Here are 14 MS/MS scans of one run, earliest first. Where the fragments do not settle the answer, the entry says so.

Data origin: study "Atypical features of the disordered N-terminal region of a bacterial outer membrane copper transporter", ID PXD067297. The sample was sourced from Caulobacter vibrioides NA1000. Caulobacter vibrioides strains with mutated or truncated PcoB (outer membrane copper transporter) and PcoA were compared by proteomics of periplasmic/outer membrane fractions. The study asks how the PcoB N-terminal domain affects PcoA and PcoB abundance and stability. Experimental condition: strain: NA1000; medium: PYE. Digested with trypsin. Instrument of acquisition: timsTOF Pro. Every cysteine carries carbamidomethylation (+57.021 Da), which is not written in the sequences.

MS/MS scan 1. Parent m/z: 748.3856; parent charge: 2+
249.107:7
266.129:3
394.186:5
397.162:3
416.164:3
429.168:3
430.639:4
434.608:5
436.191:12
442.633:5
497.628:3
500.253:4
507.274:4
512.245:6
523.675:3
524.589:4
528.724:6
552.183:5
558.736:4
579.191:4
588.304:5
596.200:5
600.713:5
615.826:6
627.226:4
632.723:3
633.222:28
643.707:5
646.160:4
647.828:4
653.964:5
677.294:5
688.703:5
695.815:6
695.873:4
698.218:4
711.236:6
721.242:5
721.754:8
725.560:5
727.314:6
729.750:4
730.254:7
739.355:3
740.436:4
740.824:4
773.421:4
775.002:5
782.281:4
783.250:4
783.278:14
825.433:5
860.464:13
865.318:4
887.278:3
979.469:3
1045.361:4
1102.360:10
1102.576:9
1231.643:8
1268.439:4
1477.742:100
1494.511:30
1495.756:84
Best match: QHQIESTQAIGQR (90%)
Modified residues: none | Formula: C61H102N22O22 | Calculated mass: 1494.7539 Da | Precursor mass error: +1.8 ppm | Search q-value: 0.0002 | Organism: Caulobacter vibrioides | Precursor neutral mass: 1494.757 Da
Matched peaks: y7 at 773.42 | y8 at 860.46 | y10 at 1102.58 | y11(2+) at 615.83 | b2 at 266.13 | b3 at 394.19 | b4 at 507.27 | b9(2+) at 512.25 | b11-H2O(2+) at 588.30

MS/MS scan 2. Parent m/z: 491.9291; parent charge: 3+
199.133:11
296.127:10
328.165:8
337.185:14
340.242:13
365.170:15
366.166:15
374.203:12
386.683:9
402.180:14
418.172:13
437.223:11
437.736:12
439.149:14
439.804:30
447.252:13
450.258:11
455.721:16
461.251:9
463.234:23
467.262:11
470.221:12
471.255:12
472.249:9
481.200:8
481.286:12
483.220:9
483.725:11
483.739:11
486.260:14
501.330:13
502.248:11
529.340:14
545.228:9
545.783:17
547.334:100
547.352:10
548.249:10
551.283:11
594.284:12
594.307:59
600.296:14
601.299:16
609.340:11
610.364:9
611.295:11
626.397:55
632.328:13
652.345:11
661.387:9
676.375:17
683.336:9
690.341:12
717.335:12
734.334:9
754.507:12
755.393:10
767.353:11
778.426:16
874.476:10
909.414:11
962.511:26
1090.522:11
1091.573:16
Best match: ASKPESPTEPFKR (90%)
Modified residues: none | Formula: C65H104N18O21 | Calculated mass: 1472.7623 Da | Precursor mass error: +2.1 ppm | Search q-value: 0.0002 | Organism: Caulobacter vibrioides | Precursor neutral mass: 1472.765 Da
Matched peaks: y4 at 547.33 | y5 at 676.38 | y7 at 874.48 | y7(2+) at 437.74 | y9(2+) at 545.78 | y10(2+) at 594.31 | b6 at 600.30 | y8-H2O(2+) at 472.25

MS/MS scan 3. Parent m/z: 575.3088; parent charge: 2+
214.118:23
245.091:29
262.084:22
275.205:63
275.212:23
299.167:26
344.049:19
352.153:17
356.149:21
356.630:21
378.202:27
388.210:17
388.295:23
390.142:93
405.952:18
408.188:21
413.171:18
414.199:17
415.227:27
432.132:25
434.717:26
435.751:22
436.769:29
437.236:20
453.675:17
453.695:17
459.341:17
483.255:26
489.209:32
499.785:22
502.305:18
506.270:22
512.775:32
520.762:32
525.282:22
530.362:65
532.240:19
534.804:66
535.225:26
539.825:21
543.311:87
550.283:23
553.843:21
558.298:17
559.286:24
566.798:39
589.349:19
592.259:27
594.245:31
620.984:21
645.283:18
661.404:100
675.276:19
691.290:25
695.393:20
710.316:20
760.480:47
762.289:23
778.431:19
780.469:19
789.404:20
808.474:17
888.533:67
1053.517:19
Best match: M(ox)NQVMAALKK (99%)
Modified residues: oxidation on M1 | Formula: C48H88N14O14S2 | Calculated mass: 1148.6046 Da | Precursor mass error: -1.3 ppm | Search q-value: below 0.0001 | Organism: Caulobacter vibrioides | Precursor neutral mass: 1148.603 Da
Matched peaks: y2 at 275.21 | y3 at 388.30 | y5 at 530.36 | y6 at 661.40 | y7 at 760.48 | y8 at 888.53 | b2 at 262.08 | b3 at 390.14 | b4 at 489.21 | b6 at 691.29 | p-CH4SO(2+) at 543.31 | p-NH3(2+) at 566.80

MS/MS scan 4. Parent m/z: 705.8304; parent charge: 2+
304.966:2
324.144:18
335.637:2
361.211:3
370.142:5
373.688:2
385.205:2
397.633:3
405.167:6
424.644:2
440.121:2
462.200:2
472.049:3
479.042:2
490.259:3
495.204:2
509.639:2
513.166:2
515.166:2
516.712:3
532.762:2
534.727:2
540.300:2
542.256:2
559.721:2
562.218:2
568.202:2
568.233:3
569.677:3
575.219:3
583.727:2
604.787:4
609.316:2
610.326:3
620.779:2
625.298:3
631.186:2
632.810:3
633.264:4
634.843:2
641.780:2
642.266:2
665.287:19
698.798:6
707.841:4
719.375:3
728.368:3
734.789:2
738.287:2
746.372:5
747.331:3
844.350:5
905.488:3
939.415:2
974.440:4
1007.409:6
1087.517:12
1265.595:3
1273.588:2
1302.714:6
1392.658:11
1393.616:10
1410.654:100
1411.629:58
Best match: HWIATHPYGGSGQ (99%)
Modified residues: none | Formula: C64H87N19O18 | Calculated mass: 1409.6476 Da | Precursor mass error: -1.0 ppm | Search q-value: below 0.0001 | Organism: Caulobacter vibrioides | Precursor neutral mass: 1409.646 Da
Matched peaks: y5 at 405.17 | y6 at 568.23 | y7 at 665.29 | y10 at 974.44 | y11 at 1087.52 | y12 at 1273.59 | b2 at 324.14 | b5 at 609.32 | b6 at 746.37 | b6(2+) at 373.69 | b4-H2O at 490.26 | b6-H2O at 728.37 | p at 1410.65 | PYGGS internal at 462.20

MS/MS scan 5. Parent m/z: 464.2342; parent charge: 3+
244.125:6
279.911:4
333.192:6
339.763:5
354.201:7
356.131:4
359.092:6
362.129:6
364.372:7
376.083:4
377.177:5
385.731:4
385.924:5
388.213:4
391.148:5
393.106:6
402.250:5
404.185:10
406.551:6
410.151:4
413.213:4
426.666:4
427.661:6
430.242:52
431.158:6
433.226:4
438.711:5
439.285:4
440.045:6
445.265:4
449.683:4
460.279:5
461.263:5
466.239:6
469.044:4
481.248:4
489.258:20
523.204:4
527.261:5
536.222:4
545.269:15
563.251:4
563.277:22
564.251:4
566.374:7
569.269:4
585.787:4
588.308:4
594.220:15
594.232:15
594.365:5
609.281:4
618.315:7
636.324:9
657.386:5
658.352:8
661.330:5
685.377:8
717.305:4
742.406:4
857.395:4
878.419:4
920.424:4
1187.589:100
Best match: none found
Precursor neutral mass: 1389.681 Da

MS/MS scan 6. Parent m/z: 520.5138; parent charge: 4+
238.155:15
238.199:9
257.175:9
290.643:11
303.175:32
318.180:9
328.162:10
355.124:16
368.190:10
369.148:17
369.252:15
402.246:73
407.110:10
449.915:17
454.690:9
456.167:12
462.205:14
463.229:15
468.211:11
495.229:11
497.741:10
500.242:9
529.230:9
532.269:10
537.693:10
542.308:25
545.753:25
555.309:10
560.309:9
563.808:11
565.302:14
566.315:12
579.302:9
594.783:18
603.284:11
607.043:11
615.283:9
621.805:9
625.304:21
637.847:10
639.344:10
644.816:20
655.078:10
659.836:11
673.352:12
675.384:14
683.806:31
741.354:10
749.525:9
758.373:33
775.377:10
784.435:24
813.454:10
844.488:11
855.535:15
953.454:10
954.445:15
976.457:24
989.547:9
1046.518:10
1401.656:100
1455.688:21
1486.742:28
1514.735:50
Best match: NDRPAAEQAHPVDLYVGAR (90%)
Modified residues: none | Formula: C89H139N29O29 | Calculated mass: 2078.0293 Da | Precursor mass error: -1.6 ppm | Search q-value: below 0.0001 | Organism: Caulobacter vibrioides | Precursor neutral mass: 2078.026 Da
Matched peaks: y3 at 303.18 | y4 at 402.25 | y5 at 565.30 | y9 at 989.55 | y10(2+) at 563.81 | b6 at 625.30 | b9 at 953.45 | b10(2+) at 545.75 | b13 at 1401.66 | b14 at 1514.74 | b3-NH3 at 369.15 | b9-H2O(2+) at 468.21 | a14 at 1486.74

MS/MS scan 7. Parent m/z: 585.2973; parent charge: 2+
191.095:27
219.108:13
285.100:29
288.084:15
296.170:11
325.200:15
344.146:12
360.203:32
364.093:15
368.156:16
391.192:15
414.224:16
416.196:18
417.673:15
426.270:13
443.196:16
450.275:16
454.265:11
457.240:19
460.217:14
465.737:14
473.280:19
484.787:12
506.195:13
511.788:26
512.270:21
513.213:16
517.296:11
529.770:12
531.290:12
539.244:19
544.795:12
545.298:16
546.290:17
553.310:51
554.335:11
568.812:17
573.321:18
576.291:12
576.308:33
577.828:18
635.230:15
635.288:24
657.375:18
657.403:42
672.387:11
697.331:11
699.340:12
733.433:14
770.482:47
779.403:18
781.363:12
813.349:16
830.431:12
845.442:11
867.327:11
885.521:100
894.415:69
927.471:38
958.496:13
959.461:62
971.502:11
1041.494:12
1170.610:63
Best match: no confident match
Precursor neutral mass: 1168.580 Da

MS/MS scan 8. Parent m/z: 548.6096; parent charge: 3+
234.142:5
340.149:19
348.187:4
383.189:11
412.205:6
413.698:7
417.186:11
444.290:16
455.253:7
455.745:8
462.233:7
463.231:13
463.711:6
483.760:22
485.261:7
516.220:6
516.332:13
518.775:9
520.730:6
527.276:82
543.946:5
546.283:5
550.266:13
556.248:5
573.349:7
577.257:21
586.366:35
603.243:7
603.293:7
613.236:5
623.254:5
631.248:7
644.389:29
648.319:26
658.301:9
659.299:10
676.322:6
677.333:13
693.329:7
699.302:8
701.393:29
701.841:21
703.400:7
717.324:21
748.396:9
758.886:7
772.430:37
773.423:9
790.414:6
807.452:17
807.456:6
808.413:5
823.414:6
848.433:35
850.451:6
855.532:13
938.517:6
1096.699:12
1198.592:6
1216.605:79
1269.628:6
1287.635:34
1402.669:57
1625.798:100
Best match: QLDAYSGHADAAGLVR (99%)
Modified residues: none | Formula: C70H110N22O24 | Calculated mass: 1642.8063 Da | Precursor mass error: +0.4 ppm | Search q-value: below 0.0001 | Organism: Caulobacter vibrioides | Precursor neutral mass: 1642.807 Da
Matched peaks: y4 at 444.29 | y6 at 586.37 | y7 at 701.39 | y8 at 772.43 | y9(2+) at 455.25 | y10(2+) at 483.76 | y11(2+) at 527.28 | y12 at 1216.61 | y13 at 1287.64 | y14 at 1402.67 | y14(2+) at 701.84 | y12-H2O at 1198.59 | y13-H2O at 1269.63 | y14-NH3(2+) at 693.33 | b3-NH3 at 340.15 | b7-H2O at 717.32 | b10-H2O(2+) at 520.73 | b11-H2O(2+) at 556.25

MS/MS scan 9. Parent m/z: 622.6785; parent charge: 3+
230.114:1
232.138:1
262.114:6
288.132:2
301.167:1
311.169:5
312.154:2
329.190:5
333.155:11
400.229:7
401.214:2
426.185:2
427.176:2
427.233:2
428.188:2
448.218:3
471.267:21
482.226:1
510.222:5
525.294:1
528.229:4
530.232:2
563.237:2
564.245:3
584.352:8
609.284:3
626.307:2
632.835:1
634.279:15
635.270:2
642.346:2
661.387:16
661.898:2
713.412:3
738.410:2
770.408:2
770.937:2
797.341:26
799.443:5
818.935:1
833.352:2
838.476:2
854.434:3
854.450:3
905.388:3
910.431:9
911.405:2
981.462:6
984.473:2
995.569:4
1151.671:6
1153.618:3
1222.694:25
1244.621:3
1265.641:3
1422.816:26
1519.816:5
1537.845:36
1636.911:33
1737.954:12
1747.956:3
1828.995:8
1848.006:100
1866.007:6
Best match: QTVDTVARPVSGAIAAPGR (99%)
Modified residues: none | Formula: C79H136N26O26 | Calculated mass: 1865.0119 Da | Precursor mass error: +0.9 ppm | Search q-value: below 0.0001 | Organism: Caulobacter vibrioides | Precursor neutral mass: 1865.014 Da
Matched peaks: y2 at 232.14 | y3 at 329.19 | y4 at 400.23 | y5 at 471.27 | y6 at 584.35 | y9 at 799.44 | y11 at 995.57 | y12 at 1151.67 | y13 at 1222.69 | y14(2+) at 661.39 | y15 at 1422.82 | y17 at 1636.91 | y18 at 1737.95 | b2 at 230.11 | b16 at 1537.85 | b3-H2O at 311.17 | b3-NH3 at 312.15 | b4-NH3 at 427.18 | b5-NH3 at 528.23 | b6-H2O at 626.31 | b8-NH3 at 854.43 | b8-H2O(2+) at 427.23 | b10-H2O(2+) at 525.29 | b13-NH3 at 1265.64 | b13-H2O(2+) at 632.84 | b16-H2O at 1519.82 | p at 1866.01
Apparently also in the isolation window: FNALYADTDGR/2 at m/z 621.79, with b3 at 333.16 | y4 at 448.22 | y5 at 563.24 | y6 at 634.28 | y7 at 797.34 | y8 at 910.43 | y9 at 981.46

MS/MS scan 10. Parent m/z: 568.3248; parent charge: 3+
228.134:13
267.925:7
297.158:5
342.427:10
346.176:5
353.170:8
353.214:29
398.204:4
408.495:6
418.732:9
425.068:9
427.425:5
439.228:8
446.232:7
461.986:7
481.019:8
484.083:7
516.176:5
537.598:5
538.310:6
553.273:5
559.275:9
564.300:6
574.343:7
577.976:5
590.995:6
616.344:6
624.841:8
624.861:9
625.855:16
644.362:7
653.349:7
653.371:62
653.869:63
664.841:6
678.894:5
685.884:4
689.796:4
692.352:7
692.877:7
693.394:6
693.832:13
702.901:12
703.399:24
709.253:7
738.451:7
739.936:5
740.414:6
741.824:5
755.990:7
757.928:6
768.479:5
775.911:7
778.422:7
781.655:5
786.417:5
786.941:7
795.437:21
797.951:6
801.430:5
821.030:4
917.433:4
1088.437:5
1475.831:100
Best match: INAVGTATRPIVFTSR (90%)
Modified residues: none | Formula: C75H127N23O22 | Calculated mass: 1701.9526 Da | Precursor mass error: -0.0 ppm | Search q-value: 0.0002 | Organism: Caulobacter vibrioides | Precursor neutral mass: 1701.953 Da
Matched peaks: y10(2+) at 574.34 | y11(2+) at 624.86 | y12(2+) at 653.37 | y13(2+) at 702.90 | y14 at 1475.83 | y15(2+) at 795.44 | b2 at 228.13 | y3-NH3 at 346.18 | y11-NH3(2+) at 616.34 | y12-H2O(2+) at 644.36 | y15-NH3(2+) at 786.94 | y12(2+) 13C at 653.87

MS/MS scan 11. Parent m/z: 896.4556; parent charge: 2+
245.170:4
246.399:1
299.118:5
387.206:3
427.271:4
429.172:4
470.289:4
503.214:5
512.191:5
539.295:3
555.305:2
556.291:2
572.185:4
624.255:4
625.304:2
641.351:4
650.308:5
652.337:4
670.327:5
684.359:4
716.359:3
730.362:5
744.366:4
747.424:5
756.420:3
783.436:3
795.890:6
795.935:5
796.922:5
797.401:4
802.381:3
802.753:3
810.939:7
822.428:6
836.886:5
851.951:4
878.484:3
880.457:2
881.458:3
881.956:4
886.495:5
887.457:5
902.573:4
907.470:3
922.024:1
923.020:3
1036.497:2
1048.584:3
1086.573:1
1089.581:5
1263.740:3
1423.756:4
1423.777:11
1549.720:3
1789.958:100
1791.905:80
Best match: no confident match
Precursor neutral mass: 1790.897 Da

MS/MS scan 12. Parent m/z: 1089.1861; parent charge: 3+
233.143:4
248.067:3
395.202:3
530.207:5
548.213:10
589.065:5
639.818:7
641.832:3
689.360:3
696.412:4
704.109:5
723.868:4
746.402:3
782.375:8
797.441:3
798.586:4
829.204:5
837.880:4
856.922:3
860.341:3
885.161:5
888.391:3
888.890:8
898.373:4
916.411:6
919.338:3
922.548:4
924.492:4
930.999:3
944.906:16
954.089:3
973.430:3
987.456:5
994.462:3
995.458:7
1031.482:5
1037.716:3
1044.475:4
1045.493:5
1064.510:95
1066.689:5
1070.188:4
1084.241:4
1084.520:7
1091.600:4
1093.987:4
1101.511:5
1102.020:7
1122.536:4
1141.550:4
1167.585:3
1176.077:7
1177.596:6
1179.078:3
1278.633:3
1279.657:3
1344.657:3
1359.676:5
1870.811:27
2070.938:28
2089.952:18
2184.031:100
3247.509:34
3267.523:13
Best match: not identified
Precursor neutral mass: 3264.536 Da

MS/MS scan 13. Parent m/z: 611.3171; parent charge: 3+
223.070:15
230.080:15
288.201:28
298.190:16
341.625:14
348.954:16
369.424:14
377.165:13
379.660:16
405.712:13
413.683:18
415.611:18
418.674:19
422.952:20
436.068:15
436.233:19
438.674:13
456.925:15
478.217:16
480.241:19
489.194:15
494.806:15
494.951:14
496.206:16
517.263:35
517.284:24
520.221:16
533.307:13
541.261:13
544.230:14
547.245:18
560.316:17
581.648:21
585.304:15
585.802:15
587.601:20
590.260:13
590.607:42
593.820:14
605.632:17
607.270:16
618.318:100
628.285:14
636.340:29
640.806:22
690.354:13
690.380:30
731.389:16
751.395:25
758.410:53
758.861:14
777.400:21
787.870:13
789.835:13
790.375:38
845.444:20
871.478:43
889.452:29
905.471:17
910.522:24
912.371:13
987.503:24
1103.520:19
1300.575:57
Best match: IKSDIDSLDNITNDLR (90%)
Modified residues: none | Formula: C76H130N22O30 | Calculated mass: 1830.9323 Da | Precursor mass error: -1.6 ppm | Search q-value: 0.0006 | Organism: Caulobacter vibrioides | Precursor neutral mass: 1830.929 Da
Matched peaks: y2 at 288.20 | y5 at 618.32 | y7 at 845.44 | b9 at 987.50 | p-NH3(3+) at 605.63

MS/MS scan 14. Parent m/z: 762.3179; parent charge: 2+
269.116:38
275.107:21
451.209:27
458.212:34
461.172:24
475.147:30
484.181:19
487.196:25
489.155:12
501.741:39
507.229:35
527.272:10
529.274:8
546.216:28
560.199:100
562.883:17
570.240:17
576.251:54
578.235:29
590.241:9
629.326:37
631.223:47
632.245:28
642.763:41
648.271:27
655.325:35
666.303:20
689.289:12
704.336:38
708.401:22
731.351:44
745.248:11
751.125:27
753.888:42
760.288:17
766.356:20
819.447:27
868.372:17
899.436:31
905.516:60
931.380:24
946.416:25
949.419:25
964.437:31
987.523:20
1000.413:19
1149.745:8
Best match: (pyro)-QDDFAAEVASMTGQA (90%)
Modified residues: cyclisation to pyroglutamate on the N-terminus | Formula: C63H94N16O26S | Calculated mass: 1522.6246 Da | Precursor mass error: -2.2 ppm | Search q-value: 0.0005 | Organism: Caulobacter vibrioides | Precursor neutral mass: 1522.621 Da
Matched peaks: y5 at 507.23 | y10 at 964.44 | b4 at 489.16 | b5 at 560.20 | b6 at 631.22 | b7 at 760.29 | y6-H2O at 576.25 | y7-NH3 at 648.27 | y10-H2O at 946.42